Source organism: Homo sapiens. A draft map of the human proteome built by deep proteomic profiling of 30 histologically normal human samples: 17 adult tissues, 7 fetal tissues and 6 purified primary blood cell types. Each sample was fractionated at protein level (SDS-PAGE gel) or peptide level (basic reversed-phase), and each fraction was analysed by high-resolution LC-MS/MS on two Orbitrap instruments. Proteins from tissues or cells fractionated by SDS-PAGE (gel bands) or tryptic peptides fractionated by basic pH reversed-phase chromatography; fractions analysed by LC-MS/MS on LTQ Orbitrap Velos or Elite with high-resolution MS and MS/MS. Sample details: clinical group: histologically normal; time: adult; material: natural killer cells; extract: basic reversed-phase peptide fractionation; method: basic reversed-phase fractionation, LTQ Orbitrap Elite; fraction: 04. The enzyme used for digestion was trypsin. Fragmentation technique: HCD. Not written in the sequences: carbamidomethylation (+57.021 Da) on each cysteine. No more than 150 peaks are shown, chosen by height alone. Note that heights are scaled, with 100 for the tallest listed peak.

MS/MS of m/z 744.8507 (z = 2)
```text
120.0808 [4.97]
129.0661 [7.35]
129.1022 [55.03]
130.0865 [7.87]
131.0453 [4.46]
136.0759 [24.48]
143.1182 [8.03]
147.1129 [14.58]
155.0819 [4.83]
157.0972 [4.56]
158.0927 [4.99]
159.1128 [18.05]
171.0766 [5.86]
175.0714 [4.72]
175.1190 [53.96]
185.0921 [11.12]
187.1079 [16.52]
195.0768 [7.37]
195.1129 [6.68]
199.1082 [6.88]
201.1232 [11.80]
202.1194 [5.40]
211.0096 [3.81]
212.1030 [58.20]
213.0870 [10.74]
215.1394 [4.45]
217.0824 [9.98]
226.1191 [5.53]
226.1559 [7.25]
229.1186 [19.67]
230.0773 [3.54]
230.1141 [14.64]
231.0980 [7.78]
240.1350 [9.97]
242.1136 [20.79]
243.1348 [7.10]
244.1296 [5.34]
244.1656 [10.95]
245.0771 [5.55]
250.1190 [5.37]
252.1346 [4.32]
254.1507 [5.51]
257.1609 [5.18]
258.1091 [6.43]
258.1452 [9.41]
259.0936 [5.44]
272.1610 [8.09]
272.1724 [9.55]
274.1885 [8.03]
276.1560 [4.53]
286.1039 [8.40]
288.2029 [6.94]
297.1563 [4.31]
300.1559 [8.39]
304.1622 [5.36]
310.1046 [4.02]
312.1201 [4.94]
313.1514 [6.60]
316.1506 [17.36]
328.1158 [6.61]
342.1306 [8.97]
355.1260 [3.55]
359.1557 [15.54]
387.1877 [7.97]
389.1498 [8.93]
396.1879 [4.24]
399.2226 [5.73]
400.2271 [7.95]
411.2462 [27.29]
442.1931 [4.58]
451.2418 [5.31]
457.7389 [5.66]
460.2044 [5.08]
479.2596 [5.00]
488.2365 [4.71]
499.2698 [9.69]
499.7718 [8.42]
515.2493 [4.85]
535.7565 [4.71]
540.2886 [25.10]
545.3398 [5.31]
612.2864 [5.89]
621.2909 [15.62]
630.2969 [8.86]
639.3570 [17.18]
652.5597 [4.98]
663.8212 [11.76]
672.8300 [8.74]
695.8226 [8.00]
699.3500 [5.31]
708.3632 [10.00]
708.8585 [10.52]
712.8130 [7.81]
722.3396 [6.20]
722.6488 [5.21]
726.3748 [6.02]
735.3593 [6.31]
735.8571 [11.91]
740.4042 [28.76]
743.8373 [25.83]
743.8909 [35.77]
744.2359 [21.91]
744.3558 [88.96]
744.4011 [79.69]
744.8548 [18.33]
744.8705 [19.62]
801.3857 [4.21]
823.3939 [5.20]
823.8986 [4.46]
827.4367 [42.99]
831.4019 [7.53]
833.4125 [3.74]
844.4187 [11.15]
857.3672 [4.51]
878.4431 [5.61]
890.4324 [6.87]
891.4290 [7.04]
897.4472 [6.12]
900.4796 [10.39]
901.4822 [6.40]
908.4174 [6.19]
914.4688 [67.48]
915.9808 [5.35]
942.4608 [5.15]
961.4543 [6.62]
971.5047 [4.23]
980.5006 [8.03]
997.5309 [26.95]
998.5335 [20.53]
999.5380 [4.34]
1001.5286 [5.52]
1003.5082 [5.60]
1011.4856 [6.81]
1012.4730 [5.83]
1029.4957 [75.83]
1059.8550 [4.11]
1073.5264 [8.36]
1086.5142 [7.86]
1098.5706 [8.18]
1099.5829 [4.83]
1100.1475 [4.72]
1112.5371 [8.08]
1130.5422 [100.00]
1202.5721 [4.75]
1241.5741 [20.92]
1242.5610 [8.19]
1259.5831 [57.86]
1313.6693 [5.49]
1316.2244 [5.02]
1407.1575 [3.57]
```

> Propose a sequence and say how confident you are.
  [Carbamyl]-SVETDSSTVEHVR (99%)

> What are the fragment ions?
175.1190: y1
274.1885: y2
411.2462: y3
540.2886: y4
639.3570: y5
740.4042: y6
827.4367: y7
914.4688: y8
457.7389: y8^2+
1029.4957: y9
515.2493: y9^2+
1130.5422: y10
1259.5831: y11
630.2969: y11^2+
131.0453: b1
230.1141: b2
359.1557: b3
460.2044: b4
158.0927: y1-NH3
257.1609: y2-NH3
897.4472: y8-NH3
1011.4856: y9-H2O
1012.4730: y9-NH3
1112.5371: y10-H2O
1241.5741: y11-H2O
1242.5610: y11-NH3
621.2909: y11-H2O^2+
212.1030: b2-H2O
442.1931: b4-H2O
202.1194: a2
744.8548: p^2+
175.0714: int SS
201.1232: int TV
213.0870: int ET-H2O
217.0824: int TD
229.1186: int VE
231.0980: int ET

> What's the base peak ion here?
It is y10 at m/z 1130.5422: the last 10 residues (TDSSTVEHVR), charge 1+.

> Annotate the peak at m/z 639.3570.
The identity of the m/z 639.3570 peak is y5: the last 5 residues (VEHVR), charge 1+.

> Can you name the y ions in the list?
y1, y2, y3, y4, y5, y6, y7, y8, y9, y10 and y11.